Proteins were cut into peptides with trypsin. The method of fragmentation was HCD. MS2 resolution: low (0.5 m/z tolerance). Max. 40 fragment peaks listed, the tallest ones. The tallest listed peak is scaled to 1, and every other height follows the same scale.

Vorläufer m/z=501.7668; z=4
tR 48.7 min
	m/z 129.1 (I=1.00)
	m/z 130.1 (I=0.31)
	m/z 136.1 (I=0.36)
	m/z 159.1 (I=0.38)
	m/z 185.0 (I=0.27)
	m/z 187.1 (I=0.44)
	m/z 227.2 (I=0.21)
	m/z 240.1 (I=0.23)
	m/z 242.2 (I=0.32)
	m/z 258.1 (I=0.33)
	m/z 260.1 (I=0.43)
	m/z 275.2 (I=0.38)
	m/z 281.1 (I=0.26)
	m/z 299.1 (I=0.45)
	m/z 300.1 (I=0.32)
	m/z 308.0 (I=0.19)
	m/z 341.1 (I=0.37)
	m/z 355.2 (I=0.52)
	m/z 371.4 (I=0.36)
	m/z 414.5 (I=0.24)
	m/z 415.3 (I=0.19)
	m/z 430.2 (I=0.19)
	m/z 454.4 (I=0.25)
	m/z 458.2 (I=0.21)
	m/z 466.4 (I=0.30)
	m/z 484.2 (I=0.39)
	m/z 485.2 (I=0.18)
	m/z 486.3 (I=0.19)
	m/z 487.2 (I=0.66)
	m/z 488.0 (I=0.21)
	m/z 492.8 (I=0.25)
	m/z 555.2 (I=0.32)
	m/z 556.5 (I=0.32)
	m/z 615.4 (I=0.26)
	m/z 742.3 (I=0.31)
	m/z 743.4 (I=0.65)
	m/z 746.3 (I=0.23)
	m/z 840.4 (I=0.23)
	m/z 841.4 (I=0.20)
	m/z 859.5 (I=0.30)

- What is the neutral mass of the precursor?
  A neutral mass of 2003.038 Da follows from (m/z − 1.00728) × 4.

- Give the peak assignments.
  y1-H2O or b2^2 at 129.1; imm(W) at 159.1; b2-NH3 at 240.1; y2 at 275.2; b3 at 371.4; y7^2 at 430.2; y11^3 at 454.4; b7^2 or b4-H2O at 466.4; b4 at 484.2; y4 at 487.2; y4 M+1 at 488.0; y5 at 615.4; y6 at 746.3; y7 at 859.5

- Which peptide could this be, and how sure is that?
  QKNLC(+57.02)TWTILMKPDQK
Confidence: 99%